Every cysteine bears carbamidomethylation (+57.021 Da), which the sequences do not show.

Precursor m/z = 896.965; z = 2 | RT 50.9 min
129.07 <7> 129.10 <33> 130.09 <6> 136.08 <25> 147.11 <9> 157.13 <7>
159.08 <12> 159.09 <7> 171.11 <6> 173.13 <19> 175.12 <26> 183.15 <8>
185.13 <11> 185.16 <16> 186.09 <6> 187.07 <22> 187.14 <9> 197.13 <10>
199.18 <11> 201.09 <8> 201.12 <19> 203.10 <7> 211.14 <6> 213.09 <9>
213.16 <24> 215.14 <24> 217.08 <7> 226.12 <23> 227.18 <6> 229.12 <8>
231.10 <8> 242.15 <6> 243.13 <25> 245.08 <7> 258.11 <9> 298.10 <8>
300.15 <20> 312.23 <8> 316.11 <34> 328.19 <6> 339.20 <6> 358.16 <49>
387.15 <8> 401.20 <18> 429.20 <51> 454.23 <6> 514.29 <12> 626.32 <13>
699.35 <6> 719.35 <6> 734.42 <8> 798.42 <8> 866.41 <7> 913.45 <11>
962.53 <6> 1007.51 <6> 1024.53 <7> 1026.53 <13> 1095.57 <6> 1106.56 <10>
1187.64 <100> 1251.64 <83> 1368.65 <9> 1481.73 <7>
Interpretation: LEDAIPQLDVLYM(ox)TR
Chance of being right: 99%
Mods: oxidation on M13; Chemical formula: C79H129N19O26S; Backbone bonds with an ion: 9 of 14; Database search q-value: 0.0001; Taxon: Roseburia intestinalis; Order not shown by the fragments: L1-E2, P6-Q7, L11-T14
Identified fragments: 1187.64 y10-64, 1251.64 y10, 429.20 b4, 358.16 b3, 316.11 int EDA, 175.12 y1, 136.08 imm. Y, 243.13 b2, 215.14 a2, 300.15 int DAI, 401.20 a4, 626.32 y10^2, 1026.53 y8, 913.45 y7, 734.42 y6-64, 798.42 y6, 298.10 int EDA-18, 328.19 int LDV, 339.20 int IPQ, 699.35 y5, 962.53 y8-64, 454.23 int PQLD

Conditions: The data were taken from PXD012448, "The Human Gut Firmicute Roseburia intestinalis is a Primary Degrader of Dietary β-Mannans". The biological source of the sample is Roseburia intestinalis L1-82. Sample details: strain: L1-82; genome: PRJNA30005; medium: YCFA with 0.5% glucose; time: mid-exponential phase. Protein cleavage by trypsin. Fragment spectra were generated by HCD and measured on Q Exactive.